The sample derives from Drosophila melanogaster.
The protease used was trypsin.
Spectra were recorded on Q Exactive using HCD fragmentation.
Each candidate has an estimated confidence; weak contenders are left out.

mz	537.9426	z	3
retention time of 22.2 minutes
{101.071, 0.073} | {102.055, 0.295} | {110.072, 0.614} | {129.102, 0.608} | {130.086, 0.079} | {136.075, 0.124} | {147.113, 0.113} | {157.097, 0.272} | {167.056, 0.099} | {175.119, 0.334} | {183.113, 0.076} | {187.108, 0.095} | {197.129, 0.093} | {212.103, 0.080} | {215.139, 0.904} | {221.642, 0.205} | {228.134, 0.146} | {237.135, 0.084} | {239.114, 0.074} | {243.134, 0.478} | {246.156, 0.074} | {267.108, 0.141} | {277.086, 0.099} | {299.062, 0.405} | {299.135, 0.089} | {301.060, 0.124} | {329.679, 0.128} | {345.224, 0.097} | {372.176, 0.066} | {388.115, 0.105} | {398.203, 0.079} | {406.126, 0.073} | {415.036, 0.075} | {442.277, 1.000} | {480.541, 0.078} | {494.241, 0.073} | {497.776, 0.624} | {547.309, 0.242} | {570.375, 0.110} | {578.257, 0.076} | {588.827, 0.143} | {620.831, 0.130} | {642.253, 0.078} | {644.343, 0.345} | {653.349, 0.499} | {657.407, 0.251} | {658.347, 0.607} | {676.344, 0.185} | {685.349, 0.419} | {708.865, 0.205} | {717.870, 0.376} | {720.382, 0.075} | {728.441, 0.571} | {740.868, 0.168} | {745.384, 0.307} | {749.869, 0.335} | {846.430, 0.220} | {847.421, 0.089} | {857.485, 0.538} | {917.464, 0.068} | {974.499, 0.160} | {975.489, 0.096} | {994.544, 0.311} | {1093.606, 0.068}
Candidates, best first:
1) LEEM(+15.99)VHEASKPVAR, very strong
Chemical formula: C68H114N20O23S
Mass error: -1.7 ppm
Backbone bonds with an ion: 13 of 13
From protein: BUD13 homolog (anon-WO0118547.376, Q9VC60)
Protein positions: 538-551
Ion assignments:
- immonium E, 102.055
- immonium H, 110.072
- y(1), 175.119
- internal PV, 197.129
- a(2), 215.139
- y(4)(2+), 221.642
- internal VH, 237.135
- internal HE-CO, 239.114
- b(2), 243.134
- y(2), 246.156
- internal HE, 267.108
- internal EM(+15.99), 277.086
- y(3), 345.224
- b(3), 372.176
- internal EEM(+15.99)-H2O, 388.115
- internal EEM(+15.99), 406.126
- y(4), 442.277
- y(9)(2+), 497.776
- y(10)(2+), 547.309
- y(5), 570.375
- y(11)-CH4SO(2+), 588.827
- y(11)(2+), 620.831
- y(12)-CH4SO(2+), 653.349
- y(6), 657.407
- y(12)-H2O(2+), 676.344
- y(12)(2+), 685.349
- y(13)-CH4SO(2+), 717.870
- y(7), 728.441
- y(13)-H2O(2+), 740.868
- y(13)(2+), 749.869
- y(8), 857.485
- y(9), 994.544
- y(10), 1093.606